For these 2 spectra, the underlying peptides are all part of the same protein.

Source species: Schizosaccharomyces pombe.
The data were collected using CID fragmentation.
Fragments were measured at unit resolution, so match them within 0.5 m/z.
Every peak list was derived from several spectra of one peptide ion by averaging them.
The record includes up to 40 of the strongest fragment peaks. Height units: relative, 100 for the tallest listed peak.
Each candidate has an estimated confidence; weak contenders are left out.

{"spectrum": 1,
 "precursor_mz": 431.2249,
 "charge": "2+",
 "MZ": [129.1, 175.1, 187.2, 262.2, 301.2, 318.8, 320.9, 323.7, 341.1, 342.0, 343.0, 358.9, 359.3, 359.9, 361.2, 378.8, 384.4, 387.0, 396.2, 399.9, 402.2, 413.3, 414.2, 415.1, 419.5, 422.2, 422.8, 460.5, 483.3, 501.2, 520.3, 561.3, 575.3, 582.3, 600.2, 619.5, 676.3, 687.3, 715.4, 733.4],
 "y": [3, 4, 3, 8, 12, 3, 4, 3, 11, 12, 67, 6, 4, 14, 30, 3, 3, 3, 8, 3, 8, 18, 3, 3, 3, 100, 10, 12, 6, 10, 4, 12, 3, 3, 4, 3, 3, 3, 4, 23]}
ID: GAGDTVVSR
Confidence: very high
Ion assignments: 422.2 is precursor-H2O(2+), 361.2 is y3, 733.4 is y7, 561.3 is y5, 301.2 is b4, 501.2 is b6, 402.2 is b5, 262.2 is y2, 483.3 is b6-H2O, 715.4 is y7-H2O, 175.1 is y1, 600.2 is b7, 582.3 is b7-H2O, 129.1 is b2, 676.3 is y6, 687.3 is b8

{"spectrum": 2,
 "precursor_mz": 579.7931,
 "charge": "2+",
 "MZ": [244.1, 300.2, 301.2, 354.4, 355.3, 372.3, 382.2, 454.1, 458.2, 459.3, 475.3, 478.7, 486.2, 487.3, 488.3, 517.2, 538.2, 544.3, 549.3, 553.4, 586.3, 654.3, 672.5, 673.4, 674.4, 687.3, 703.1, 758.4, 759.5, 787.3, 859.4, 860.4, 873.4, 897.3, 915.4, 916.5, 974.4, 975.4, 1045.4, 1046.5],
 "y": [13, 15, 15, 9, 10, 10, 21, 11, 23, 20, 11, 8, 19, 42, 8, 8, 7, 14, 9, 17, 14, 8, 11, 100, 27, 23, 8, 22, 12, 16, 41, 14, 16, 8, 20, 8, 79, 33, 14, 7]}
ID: IADWSVDQPK
Confidence: very high
Ion assignments: 673.4 is y6, 974.4 is y8, 487.3 is y4, 859.4 is y7, 975.4 is y8 iso1, 674.4 is y6 iso1, 458.2 is a4, 915.4 is b8, 486.2 is b4, 787.3 is b7, 300.2 is b3, 860.4 is y7 iso1, 1045.4 is y9, 586.3 is y5, 244.1 is y2, 372.3 is y3, 916.5 is b8 iso1, 897.3 is b8-H2O, 488.3 is y4 iso1, 654.3 is b6-H2O, 478.7 is y8-H2O(2+), 1046.5 is y9 iso1

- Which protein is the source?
  Eukaryotic translation initiation factor 3 subunit D (moe1, O94236).

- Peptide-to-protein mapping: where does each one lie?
  IADWSVDQPK (43-52), GAGDTVVSR (141-149).

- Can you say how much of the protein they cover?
  3% coverage, from 19 of 567 residues.